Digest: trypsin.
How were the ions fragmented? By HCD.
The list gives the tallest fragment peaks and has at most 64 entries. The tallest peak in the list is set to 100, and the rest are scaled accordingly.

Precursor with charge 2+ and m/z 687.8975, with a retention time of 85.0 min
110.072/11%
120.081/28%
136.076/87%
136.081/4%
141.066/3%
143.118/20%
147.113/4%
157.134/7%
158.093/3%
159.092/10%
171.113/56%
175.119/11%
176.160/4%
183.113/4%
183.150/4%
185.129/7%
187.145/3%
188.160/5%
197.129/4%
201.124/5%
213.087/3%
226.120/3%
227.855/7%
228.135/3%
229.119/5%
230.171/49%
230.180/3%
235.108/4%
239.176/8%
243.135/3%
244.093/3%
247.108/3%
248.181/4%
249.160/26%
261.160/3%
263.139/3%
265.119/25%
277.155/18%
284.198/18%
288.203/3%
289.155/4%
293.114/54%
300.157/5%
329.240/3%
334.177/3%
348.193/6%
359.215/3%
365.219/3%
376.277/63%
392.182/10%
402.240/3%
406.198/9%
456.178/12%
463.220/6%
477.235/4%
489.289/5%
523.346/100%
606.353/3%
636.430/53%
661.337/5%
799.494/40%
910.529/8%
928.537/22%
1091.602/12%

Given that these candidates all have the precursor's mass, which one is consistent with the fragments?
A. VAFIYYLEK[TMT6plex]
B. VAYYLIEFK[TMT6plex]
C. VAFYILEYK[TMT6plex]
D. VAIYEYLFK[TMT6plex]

Candidate D. The b and y ions that match come to 2 for A, 4 for B, 2 for C and 8 for D.

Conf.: confident, 99%
Identified fragments:
- immonium F, 120.081
- immonium Y, 136.076
- a2, 143.118
- AI-CO internal, 157.134
- b2, 171.113
- AI internal, 185.129
- intact tag, 230.171
- IY-CO internal, 249.160
- LF internal, 261.160
- YE-CO internal, 265.119
- IY internal, 277.155
- b3, 284.198
- YE internal, 293.114
- AIY internal, 348.193
- y1, 376.277
- IYE internal, 406.198
- YEY internal, 456.178
- AIYE internal, 477.235
- y2, 523.346
- y3, 636.430
- y4, 799.494
- y5-H2O, 910.529
- y5, 928.537
- y6, 1091.602